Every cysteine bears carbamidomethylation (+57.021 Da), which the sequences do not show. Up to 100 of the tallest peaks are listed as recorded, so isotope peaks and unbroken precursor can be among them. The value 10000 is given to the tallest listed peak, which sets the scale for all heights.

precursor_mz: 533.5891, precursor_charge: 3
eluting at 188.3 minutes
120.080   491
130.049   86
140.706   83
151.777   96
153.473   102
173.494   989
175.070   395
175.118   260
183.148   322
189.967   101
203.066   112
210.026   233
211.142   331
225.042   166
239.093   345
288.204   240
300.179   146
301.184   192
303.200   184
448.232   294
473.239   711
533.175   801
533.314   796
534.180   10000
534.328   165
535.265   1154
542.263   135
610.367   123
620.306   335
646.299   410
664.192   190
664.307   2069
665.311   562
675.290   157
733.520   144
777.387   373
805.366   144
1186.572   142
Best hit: DSPLFDFIESCLR
Assignment confidence: 0.99
Other candidates: none close
PTMs: only the fixed ones
Theoretical neutral mass: 1597.7446 Da
Precursor mass error: +0.5 ppm
Intensity explained: 35%
Cleavages seen: 8 of 12
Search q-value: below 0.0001
Protein match: Coatomer subunit gamma-1 (Copg1, Q9QZE5)
Residues: 248-260
Organism: Mus musculus
Observed mass: 1597.745 Da
Assignments: 664.307: y5, 535.265: y4, 473.239: internal PLFD, 665.311: y5 M+1, 120.080: imm. F, 646.299: y5-H2O, 175.070: a2, 777.387: y6, 620.306: internal PLFDF, 211.142: internal PL, 183.148: internal PL-CO, 448.232: y3, 175.118: y1, 288.204: y2, 675.290: b6, 542.263: b5-H2O, 203.066: b2

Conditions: Taxonomy: Mus musculus. Enzyme used for proteolysis: trypsin. Peptides were fragmented with HCD and the spectra were recorded on Orbitrap Fusion Lumos.